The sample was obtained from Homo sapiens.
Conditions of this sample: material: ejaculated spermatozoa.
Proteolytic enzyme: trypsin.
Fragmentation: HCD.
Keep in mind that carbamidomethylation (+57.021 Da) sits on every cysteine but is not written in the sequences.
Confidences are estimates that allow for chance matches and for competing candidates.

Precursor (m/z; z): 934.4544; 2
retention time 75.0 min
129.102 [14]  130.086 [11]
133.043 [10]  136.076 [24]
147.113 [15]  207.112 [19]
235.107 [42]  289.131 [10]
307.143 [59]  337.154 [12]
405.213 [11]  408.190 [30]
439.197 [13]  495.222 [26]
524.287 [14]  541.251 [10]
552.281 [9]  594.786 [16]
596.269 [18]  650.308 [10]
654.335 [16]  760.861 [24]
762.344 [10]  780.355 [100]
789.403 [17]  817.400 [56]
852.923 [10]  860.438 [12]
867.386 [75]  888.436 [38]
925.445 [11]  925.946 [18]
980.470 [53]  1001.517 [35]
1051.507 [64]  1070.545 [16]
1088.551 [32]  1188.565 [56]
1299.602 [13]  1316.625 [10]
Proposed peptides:
#1 YALGFQHALSPSTSTCK - 99%
Formula: C82H126N22O26S
Monoisotopic mass: 1866.8934 Da
Mass error: +0.4 ppm
Source protein: A-kinase anchor protein 4 (AKAP4, Q5JQC9)
Residues: 121-137
Organism: Homo sapiens
Measured neutral mass: 1866.894 Da
Order not fixed by the main ion series: P11-S12
Identified fragments:
| m/z | ion |
|---|---|
| 129.102 | y1-H2O |
| 130.086 | y1-NH3 |
| 133.043 | imm(C(cam)) |
| 136.076 | imm(Y) |
| 147.113 | y1 |
| 207.112 | a2 |
| 235.107 | b2 |
| 289.131 | y2-H2O |
| 307.143 | y2 |
| 405.213 | b4 |
| 408.190 | y3 |
| 495.222 | y4 |
| 524.287 | a5 |
| 552.281 | b5 |
| 594.786 | y11++ |
| 596.269 | y5 |
| 650.308 | y12-NH3++ |
| 760.861 | y14++ |
| 762.344 | y7-H2O |
| 780.355 | y7 |
| 789.403 | a7 |
| 817.400 | b7 |
| 852.923 | y16++ |
| 860.438 | a8 |
| 867.386 | y8 |
| 888.436 | b8 |
| 925.445 | prec-H2O++ |
| 925.946 | prec-NH3++ |
| 980.470 | y9 |
| 1001.517 | b9 |
| 1051.507 | y10 |
| 1070.545 | b10-H2O |
| 1088.551 | b10 |
| 1188.565 | y11 |
| 1299.602 | y12-NH3 |
| 1316.625 | y12 |